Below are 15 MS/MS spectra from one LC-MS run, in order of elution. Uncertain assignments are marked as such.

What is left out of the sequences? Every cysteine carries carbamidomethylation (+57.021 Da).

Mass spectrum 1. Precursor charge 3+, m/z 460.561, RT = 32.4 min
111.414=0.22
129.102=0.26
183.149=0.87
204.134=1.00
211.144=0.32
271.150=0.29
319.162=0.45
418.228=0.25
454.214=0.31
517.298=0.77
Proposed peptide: NRS[Phospho]NTPIVVDGK
Confidence: 65%
Other contenders: NRSNT[Phospho]PIVVDGK (35%)
Same sequence; the site is what is uncertain.
Measured neutral mass: 1378.661 Da
Peak labels for the first candidate:
mz,ion
129.102,y1-H2O
183.149,internal-PI-CO
204.134,y2
211.144,internal-PI
271.150,b2
319.162,y3
418.228,y4
454.214,b4-H3PO4
517.298,y5

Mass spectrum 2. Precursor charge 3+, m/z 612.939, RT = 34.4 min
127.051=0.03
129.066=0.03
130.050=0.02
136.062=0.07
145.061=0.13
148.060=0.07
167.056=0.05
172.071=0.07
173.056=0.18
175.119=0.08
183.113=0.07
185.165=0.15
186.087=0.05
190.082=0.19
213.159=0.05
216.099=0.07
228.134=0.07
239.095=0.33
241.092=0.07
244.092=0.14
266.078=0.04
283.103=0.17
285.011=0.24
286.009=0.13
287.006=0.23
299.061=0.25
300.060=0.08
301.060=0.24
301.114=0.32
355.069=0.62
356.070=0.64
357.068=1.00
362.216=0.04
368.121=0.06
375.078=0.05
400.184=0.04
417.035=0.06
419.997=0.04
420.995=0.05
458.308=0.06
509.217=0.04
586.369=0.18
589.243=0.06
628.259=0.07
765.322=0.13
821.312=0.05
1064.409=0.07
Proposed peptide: unassigned
Measured neutral mass: 1835.795 Da

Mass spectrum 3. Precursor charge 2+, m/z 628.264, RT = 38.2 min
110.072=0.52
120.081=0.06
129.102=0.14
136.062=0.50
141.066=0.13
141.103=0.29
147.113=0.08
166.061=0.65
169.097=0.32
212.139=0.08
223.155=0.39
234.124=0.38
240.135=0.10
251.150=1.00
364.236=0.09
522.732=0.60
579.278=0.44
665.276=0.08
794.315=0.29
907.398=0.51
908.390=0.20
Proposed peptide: unidentified
Measured neutral mass: 1254.513 Da

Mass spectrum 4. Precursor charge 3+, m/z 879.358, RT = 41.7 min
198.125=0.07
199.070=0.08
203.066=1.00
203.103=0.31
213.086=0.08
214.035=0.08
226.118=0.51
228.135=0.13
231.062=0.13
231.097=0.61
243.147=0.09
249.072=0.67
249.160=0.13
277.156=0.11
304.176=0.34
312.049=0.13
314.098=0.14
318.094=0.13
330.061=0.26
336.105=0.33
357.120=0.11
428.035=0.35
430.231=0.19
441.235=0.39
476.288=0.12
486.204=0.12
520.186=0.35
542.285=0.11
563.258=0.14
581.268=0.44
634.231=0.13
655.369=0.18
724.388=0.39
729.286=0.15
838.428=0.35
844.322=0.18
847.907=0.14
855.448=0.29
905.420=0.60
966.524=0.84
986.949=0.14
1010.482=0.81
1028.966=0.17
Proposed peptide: RFHTLS[Phospho]GGKPQMEGADDYTESDD
Confidence: 98%
Other contenders: none close
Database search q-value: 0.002
Measured neutral mass: 2635.052 Da
Peak labels:
mz,ion
231.062,y2-H2O
243.147,internal-GGK
249.072,y2
304.176,b2
318.094,y3-H2O
336.105,y3
441.235,b3
486.204,internal-PQME
542.285,b4
655.369,b5
724.388,b6-H3PO4
838.428,b8-H3PO4
847.907,b16-H3PO4²⁺
905.420,b17-H3PO4²⁺
966.524,b9-H3PO4
986.949,b18-H3PO4²⁺

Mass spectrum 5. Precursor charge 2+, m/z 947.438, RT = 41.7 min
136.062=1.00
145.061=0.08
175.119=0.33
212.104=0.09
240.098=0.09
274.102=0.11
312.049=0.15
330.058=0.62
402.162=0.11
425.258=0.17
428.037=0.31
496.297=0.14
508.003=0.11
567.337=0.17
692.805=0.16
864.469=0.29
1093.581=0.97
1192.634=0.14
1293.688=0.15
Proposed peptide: SGEQTTVTQES[Phospho]VAAHLR
Confidence: 90%
Other contenders: SGEQTTVT[Phospho]QESVAAHLR (10%)
Same sequence; the site is what is uncertain.
Measured neutral mass: 1892.861 Da
Peak labels for the first candidate:
mz,ion
145.061,b2
175.119,y1
274.102,b3
402.162,b4
425.258,y3
496.297,y4
567.337,y5
864.469,y8-H3PO4
1093.581,y10-H3PO4
1192.634,y11-H3PO4
1293.688,y12-H3PO4

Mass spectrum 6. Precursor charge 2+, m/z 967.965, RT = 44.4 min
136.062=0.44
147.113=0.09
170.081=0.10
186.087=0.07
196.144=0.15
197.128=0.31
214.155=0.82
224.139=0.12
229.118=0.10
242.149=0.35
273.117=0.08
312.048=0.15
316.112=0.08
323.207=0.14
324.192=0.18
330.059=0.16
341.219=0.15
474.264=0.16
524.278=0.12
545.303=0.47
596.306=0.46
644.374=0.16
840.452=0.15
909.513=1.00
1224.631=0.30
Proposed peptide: QIVSNAGEEPS[Phospho]VVANNVK
Confidence: 90%
Other contenders: none close
Measured neutral mass: 1933.915 Da
Peak labels:
mz,ion
147.113,y1
186.087,internal-NA
214.155,a2
224.139,b2-H2O
242.149,b2
273.117,internal-SNA
316.112,internal-GEE
323.207,b3-H2O
324.192,b3-NH3
341.219,b3
474.264,y4
524.278,b5-H2O
545.303,y5
596.306,b6-NH3
644.374,y6
909.513,y9-H3PO4
1224.631,y12-H3PO4

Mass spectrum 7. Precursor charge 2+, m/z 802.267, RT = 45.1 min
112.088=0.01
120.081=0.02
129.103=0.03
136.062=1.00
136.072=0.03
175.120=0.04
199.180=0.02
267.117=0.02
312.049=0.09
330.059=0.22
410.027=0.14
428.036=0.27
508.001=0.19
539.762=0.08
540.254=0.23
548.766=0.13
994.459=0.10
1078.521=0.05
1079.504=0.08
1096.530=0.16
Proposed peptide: no confident match
Measured neutral mass: 1602.519 Da

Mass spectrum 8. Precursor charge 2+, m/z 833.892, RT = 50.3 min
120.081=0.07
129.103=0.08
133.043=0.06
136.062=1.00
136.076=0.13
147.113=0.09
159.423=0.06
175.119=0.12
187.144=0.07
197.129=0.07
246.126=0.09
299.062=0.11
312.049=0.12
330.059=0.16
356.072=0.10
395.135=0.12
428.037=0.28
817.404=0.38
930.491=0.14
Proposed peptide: YACINDLPISESER
Confidence: 90%
Other contenders: none close
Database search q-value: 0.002
Measured neutral mass: 1665.769 Da
Peak labels:
mz,ion
133.043,Imm-C(cam)
136.076,Imm-Y
175.119,y1
395.135,b3
817.404,y7
930.491,y8

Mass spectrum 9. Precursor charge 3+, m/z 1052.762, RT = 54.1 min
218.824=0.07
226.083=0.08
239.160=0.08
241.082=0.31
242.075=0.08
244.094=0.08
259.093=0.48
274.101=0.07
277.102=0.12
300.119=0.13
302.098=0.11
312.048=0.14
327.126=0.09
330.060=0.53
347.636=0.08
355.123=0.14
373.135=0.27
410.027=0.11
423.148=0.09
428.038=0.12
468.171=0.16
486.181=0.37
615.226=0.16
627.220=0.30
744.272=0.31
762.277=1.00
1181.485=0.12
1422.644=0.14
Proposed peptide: unassigned
Measured neutral mass: 3155.264 Da

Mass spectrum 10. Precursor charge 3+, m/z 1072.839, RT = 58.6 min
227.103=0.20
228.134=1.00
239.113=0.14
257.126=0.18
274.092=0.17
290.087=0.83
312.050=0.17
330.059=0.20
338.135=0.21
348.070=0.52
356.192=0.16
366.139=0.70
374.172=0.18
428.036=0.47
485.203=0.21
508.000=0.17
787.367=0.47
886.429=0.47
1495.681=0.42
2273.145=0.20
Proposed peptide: VQQPEFAAGPEGYTFVSHQQEVGTGYFDK
Confidence: 60%
Other contenders: none close
Measured neutral mass: 3215.495 Da
Peak labels:
mz,ion
228.134,b2
356.192,b3
374.172,internal-PEF
787.367,y7
886.429,y8
1495.681,y13

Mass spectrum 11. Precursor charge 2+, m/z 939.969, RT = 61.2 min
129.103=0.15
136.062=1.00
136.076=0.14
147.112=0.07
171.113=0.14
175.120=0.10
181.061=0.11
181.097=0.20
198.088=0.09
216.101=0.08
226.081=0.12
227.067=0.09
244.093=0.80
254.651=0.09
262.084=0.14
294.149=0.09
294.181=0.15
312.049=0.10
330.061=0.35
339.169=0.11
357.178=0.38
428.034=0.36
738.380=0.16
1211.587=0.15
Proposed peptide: QDIPTLFTDSTEAEAIK
Confidence: 85%
Other contenders: none close
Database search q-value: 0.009
Measured neutral mass: 1877.923 Da
Peak labels:
mz,ion
129.103,y1-H2O
147.112,y1
216.101,a2
226.081,b2-H2O
227.067,b2-NH3
244.093,b2
339.169,b3-H2O
357.178,b3
1211.587,y11

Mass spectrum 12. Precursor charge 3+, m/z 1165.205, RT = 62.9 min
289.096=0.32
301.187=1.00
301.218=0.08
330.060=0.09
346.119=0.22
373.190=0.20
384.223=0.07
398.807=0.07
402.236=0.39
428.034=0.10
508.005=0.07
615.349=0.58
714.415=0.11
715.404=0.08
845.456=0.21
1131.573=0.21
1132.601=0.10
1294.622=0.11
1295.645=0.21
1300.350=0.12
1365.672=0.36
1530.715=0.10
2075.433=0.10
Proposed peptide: VICQGFTGSQGTFHS[Phospho]EQAIAYGTQMVGGVTPGK
Confidence: 30%
Other contenders: VICQGFTGS[Phospho]QGTFHSEQAIAYGTQMVGGVTPGK (30%); VICQGFTGSQGT[Phospho]FHSEQAIAYGTQMVGGVTPGK (15%); VICQGFT[Phospho]GSQGTFHSEQAIAYGTQMVGGVTPGK (15%)
Same sequence; the site is what is uncertain.
Measured neutral mass: 3492.593 Da
Peak labels for the first candidate:
mz,ion
289.096,internal-CQ
301.187,y3
346.119,internal-CQG
373.190,b3
384.223,y4-H2O
402.236,y4
615.349,y7
714.415,y8
845.456,y9
1131.573,y12
1365.672,y14

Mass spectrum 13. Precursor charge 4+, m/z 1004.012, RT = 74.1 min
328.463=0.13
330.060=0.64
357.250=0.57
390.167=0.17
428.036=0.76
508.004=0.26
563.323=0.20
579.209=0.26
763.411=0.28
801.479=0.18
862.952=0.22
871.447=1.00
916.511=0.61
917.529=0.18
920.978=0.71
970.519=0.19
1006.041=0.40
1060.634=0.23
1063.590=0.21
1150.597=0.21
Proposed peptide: no reliable match
Measured neutral mass: 4012.019 Da

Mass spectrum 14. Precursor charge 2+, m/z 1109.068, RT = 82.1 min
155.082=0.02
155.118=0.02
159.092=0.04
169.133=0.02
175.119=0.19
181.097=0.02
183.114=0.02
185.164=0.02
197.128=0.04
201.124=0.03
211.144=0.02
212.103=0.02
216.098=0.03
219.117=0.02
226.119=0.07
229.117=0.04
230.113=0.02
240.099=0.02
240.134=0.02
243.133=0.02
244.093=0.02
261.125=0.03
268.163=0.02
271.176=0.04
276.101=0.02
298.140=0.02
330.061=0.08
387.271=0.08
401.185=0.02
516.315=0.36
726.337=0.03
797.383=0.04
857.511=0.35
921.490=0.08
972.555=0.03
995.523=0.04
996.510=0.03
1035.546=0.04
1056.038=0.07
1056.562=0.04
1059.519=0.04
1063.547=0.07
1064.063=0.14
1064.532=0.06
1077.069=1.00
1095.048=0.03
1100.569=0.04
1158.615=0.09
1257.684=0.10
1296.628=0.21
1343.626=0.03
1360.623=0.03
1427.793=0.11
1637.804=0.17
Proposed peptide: M[Oxidation]VEREEAVVWDILDEVIR
Confidence: 99%
Other contenders: none close
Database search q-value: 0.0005
Measured neutral mass: 2216.121 Da
Peak labels:
mz,ion
159.092,Imm-W
175.119,y1
183.114,b2-CH4SO
219.117,a2
271.176,y2-NH3
387.271,y3
401.185,internal-VWD
516.315,y4
797.383,b7-CH4SO
857.511,y7
921.490,y15²⁺
995.523,b9-CH4SO
1035.546,y17²⁺
1059.519,b9
1077.069,precursor-CH4SO²⁺
1158.615,y9
1257.684,y10
1296.628,b11-CH4SO
1360.623,b11
1427.793,y12

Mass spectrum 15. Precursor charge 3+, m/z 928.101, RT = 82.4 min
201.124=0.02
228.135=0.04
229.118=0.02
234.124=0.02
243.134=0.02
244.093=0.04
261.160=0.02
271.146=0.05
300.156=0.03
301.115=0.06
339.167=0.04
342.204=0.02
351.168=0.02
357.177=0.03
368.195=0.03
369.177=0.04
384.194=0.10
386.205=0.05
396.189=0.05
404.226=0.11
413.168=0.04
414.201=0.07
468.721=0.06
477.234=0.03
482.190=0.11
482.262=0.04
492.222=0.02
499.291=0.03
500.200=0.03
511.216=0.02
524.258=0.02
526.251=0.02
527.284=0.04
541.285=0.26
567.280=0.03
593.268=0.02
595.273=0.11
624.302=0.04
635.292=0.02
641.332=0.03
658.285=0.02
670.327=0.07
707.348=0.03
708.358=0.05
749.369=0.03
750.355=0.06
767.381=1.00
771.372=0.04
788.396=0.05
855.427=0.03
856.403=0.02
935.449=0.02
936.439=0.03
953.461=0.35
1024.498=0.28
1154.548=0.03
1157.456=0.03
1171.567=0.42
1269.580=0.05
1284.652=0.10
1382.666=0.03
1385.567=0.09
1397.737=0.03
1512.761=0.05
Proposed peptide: LGGGELNFSS[Phospho]DIDLIFAWPEHGATR
Confidence: 50%
Other contenders: LGGGELNFS[Phospho]SDIDLIFAWPEHGATR (50%)
Same sequence; the site is what is uncertain.
Measured neutral mass: 2781.281 Da
Peak labels for the first candidate:
mz,ion
201.124,internal-DI-CO
228.135,b3
229.118,internal-DI
243.134,internal-EL
244.093,internal-GGE
261.160,internal-IF
271.146,y5²⁺
300.156,internal-GEL
301.115,internal-GGGE
339.167,internal-ELN-H2O
342.204,internal-IDL
357.177,internal-ELN
384.194,y7²⁺
386.205,a5
396.189,b5-H2O
404.226,y4
414.201,b5
468.721,y8-NH3²⁺
477.234,y8²⁺
492.222,internal-PEHGA
499.291,a6
524.258,y5-NH3
527.284,b6
541.285,y5
593.268,internal-PEHGAT
624.302,b7-NH3
641.332,b7
670.327,y6
749.369,y7-H2O
750.355,y7-NH3
767.381,y7
771.372,b8-NH3
788.396,b8
935.449,y8-H2O
936.439,y8-NH3
953.461,y8
1024.498,y9
1154.548,y10-NH3
1157.456,b11
1171.567,y10
1269.580,y22-NH3²⁺
1284.652,y11
1385.567,b13
1397.737,y12
1512.761,y13

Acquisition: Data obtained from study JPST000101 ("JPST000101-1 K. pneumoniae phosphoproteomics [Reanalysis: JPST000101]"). Organism: Klebsiella pneumoniae. Sample conditions: extract: phosphopeptide enrichment. Protease for the digest: trypsin. What were the spectra measured on? TripleTOF 5600.